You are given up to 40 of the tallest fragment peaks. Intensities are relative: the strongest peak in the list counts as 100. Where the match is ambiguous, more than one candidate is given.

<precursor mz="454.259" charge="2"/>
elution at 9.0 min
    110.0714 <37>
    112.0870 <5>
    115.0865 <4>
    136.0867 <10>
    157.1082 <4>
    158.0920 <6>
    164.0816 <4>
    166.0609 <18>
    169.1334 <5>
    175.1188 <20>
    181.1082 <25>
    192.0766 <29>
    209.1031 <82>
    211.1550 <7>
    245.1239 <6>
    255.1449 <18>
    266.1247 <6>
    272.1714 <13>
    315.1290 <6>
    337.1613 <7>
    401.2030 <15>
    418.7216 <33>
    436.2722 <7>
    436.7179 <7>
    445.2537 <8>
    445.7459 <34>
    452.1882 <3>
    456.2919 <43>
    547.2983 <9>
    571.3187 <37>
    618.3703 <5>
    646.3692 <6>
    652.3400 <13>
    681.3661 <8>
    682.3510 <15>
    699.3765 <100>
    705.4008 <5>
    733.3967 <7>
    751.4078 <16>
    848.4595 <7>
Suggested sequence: RVYQVSR
Match probability: 90%
Modifications: none
Chemical formula: C39H66N14O11
Theoretical neutral mass: 906.5035 Da
Bonds covered: 5 of 6
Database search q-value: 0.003
From protein: Desmin (DES, P17661)
Location: 52-58
Measured neutral mass: 906.503 Da
Termini: one end was not made by the enzyme
Stretches of unproven order: Y3-Q4
Fragment matches: 175.12: y1+; 652.34: y5+; 751.41: y6+; 547.30: b4+; 646.37: b5+; 733.40: b6+; 157.11: y1-H2O+; 158.09: y1-NH3+; 245.12: y2-NH3+; 618.37: a5+; 705.40: a6+; 445.25: precursor-H2O++; 445.75: precursor-NH3++; 112.09: R-NH3 immonium

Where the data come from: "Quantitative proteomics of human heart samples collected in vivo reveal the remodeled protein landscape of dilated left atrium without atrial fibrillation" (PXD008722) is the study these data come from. Sample organism: Homo sapiens. The sample: material: right atrium biopsy; clinical group: mitral valve regurgitation; fraction: 1. Proteins were subjected to digestion with trypsin. The instrument was Q Exactive, and the fragmentation method was HCD.